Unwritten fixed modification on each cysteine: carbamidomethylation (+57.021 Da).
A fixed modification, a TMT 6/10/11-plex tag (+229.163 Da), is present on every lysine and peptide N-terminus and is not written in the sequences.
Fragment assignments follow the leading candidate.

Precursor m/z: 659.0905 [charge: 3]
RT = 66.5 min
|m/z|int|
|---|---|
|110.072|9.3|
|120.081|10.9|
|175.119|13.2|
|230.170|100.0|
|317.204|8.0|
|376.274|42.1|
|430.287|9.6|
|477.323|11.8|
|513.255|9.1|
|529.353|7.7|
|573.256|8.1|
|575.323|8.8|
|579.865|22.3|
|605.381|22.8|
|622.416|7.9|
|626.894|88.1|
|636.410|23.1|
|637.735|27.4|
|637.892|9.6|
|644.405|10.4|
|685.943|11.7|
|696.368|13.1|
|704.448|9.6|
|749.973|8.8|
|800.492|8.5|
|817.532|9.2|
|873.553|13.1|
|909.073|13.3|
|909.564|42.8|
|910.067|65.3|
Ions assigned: 376.27 is y1 +K | 477.32 is y2 +T | 605.38 is y3 +Q | 704.45 is y4 +V | 817.53 is y5 +L | 317.20 is b1 +S | 430.29 is b2 +L | 529.35 is b3 +V | 579.87 is b7++ | 636.41 is b8++ +L | 685.94 is b9++ +V | 749.97 is b10++ +Q | 800.49 is b11++ +T | 230.17 is intact tag
ID: SLVNKGTLVQTK (high, 99%)
Modifications: only the fixed ones; Chemical formula: C80[13C]12H162N19[15N]3O24; Error: +2.6 ppm; Taxon: Mus musculus; Measured neutral mass: 1974.250 Da; Residues whose order the peaks leave open: N4-T7

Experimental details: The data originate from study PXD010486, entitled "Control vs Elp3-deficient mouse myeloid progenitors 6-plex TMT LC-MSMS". Organism of origin: Mus musculus. Conditions of this sample: material: bone marrow myeloid progenitor cells (Lineage- Sca1- Kit+); genotypes mixed: control (Elp3 floxed) and Elp3-deficient (Elp3 floxed vav-iCre), 3 each. Proteolysis was carried out with trypsin. Instrument | Q Exactive.